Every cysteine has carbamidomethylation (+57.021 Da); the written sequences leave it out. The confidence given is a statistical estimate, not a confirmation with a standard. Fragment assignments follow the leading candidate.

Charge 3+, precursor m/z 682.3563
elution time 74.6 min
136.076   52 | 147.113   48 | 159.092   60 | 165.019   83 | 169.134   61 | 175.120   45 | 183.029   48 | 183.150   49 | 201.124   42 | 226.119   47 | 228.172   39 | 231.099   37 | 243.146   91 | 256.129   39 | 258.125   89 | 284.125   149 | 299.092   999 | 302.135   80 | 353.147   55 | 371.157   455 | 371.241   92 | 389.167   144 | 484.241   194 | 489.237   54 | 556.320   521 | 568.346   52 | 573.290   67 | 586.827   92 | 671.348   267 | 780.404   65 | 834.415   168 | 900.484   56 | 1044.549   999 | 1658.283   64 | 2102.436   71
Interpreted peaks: {"y10": 1044.549, "y6": 556.320, "b4-18": 371.157, "y7": 671.348, "b5-18": 484.241, "y8": 834.415, "b3-18": 284.125, "b4": 389.167, "y3": 371.241, "y11^2+": 586.827, "NK internal": 243.146, "AW internal": 258.125, "b3": 302.135, "b6": 573.290, "imm(W)": 159.092, "PIYD internal": 489.237, "imm(Y)": 136.076, "GAP internal": 226.119, "y1": 175.120, "SL internal": 201.124}
Leading candidate: [+27.9949]-SSVSLAWNKPIYDGGAPVR (prob. 0.85)
PTMs: formylation on the N-terminus
Precursor mass error: +4.5 ppm
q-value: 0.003
Protein: Titin (Ttn, A2ASS6)
Residues: 26806-26824
Organism: Mus musculus
Observed mass: 2044.047 Da

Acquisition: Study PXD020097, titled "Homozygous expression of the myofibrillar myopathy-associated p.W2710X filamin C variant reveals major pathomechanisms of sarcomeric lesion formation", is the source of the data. Organism: Mus musculus. The study examines homozygous knock-in mice carrying the myofibrillar myopathy-associated filamin C p.W2711X truncation to uncover mechanisms of sarcomeric lesion formation. Type I and type II fibers were laser-microdissected from soleus muscle of homozygous and wild-type mice and compared by label-free spectral-counting proteomics. Conditions of this sample: material: soleus muscle fiber sarcoplasm, laser-microdissected; extract: tryptic digest. The digesting enzyme was trypsin. Run on Q Exactive.